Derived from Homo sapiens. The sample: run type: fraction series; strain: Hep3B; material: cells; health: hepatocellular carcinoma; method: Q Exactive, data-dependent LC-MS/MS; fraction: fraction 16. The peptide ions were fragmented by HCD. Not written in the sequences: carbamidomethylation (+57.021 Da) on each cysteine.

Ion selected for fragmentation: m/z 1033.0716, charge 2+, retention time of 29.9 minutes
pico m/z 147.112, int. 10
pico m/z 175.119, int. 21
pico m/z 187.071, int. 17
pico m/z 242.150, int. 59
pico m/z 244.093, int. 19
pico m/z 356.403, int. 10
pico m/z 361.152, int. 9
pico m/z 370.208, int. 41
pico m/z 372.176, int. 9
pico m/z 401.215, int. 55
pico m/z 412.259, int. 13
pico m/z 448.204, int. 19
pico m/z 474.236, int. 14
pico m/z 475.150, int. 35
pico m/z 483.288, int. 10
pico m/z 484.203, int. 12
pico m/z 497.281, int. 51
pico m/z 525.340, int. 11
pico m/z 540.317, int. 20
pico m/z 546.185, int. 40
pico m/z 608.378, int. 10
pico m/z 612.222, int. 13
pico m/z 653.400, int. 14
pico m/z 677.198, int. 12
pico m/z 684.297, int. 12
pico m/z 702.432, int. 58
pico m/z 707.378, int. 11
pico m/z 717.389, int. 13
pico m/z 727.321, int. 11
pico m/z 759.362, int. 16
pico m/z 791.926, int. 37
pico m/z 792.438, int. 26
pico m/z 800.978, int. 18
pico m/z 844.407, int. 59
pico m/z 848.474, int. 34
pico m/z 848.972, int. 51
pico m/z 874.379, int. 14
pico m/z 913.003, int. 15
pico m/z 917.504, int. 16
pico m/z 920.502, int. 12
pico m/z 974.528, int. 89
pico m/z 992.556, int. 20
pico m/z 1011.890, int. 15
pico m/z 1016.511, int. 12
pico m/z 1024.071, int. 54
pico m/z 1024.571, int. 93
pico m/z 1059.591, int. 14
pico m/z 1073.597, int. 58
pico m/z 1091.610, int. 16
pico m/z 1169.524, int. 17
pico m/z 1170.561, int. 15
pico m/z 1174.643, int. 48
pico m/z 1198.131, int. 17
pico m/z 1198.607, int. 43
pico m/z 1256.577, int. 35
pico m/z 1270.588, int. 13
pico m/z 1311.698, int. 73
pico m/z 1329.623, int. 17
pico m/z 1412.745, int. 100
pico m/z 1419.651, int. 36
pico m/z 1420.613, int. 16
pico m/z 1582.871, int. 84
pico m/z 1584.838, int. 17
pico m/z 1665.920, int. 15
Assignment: GAIQLGITHTVGSLSTKPER
Probability correct: 99%
Modifications: none; Calculated monoisotopic mass: 2064.1328 Da; Precursor mass error: -2.0 ppm; Matched intensity: 50%; Organism: Homo sapiens; Stretches of unproven order: G1-I3, S13-L14, S15-K17, P18-E19
Matched peaks: y1 = 175.119, b3 = 242.150, b4 = 370.208, y3 = 401.215, b5 = 483.288, b6 = 540.317, b7 = 653.400, y6 = 717.389, y15^2+ = 791.926, y16^2+ = 848.474, y16^2+ M+1 = 848.972, y8 = 917.504, y9 = 974.528, b10 = 992.556, prec-18^2+ = 1024.071, prec-17^2+ = 1024.571, y10 = 1073.597, b11 = 1091.610, y11 = 1174.643, y12 = 1311.698, y13 = 1412.745